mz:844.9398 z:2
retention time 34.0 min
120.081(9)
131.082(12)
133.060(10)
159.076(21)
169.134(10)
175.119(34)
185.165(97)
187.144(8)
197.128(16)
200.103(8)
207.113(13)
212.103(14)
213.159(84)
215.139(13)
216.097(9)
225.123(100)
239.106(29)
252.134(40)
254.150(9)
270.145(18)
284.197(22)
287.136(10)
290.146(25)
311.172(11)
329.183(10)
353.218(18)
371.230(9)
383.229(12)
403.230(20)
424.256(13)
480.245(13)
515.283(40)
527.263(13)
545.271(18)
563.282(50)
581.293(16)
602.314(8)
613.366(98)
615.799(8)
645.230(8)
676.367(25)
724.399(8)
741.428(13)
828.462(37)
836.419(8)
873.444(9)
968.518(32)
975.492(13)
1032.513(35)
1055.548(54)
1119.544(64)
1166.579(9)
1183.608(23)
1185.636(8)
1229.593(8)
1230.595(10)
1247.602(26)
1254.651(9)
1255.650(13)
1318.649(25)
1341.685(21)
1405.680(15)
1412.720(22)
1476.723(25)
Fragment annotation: 613.366 -> y5 | 185.165 -> a2 | 213.159 -> b2 | 1119.544 -> y10 | 1055.548 -> y10-CH4SO | 828.462 -> y7 | 1032.513 -> y9 | 175.119 -> y1 | 968.518 -> y9-CH4SO | 1247.602 -> y11 | 290.146 -> y2 | 1476.723 -> y14 | 1318.649 -> y12 | 1183.608 -> y11-CH4SO | 284.197 -> b3 | 1412.720 -> y14-CH4SO | 159.076 -> int AS | 403.230 -> y3 | 353.218 -> b4-H2O | 1405.680 -> y13 | 424.256 -> b5-H2O | 1255.650 -> y12-CH4SO M+1 | 975.492 -> y8 | 741.428 -> y6 | 131.082 -> int AS-CO | 1230.595 -> y11-H2O M+1 | 287.136 -> int SAQ | 1254.651 -> y12-CH4SO | 216.097 -> int QS | 371.230 -> b4 | 1229.593 -> y11-H2O | 836.419 -> precursor-NH3++ | 724.399 -> y6-NH3 | 615.799 -> y11-NH3++ | 200.103 -> int AQ
Best candidate: VIASAQSGM[Oxidation]SQPLLDR [near certain]
Modified residues: oxidation on M9; Elemental formula: C70H121N21O25S; Calculated mass: 1687.8563 Da; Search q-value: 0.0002; Protein: Ephrin type-B receptor 3 (EPHB3, P54753); Species: Homo sapiens; Neutral mass: 1687.865 Da; Order not fixed by the main ion series: V1-I2, P12-L13

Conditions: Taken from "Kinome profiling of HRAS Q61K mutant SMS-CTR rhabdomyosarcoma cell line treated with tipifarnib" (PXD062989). Sample source (organism): Homo sapiens. Cell lysates (1 mg protein) enriched on multiplexed kinase inhibitor beads, eluted, reduced/alkylated, trypsin digested, C18 desalted; 120-min nanoLC gradient on 25 cm EASY-Spray C18, Orbitrap Exploris 480 DDA HCD. The peptides come from proteins digested with trypsin. Ion dissociation was performed by HCD.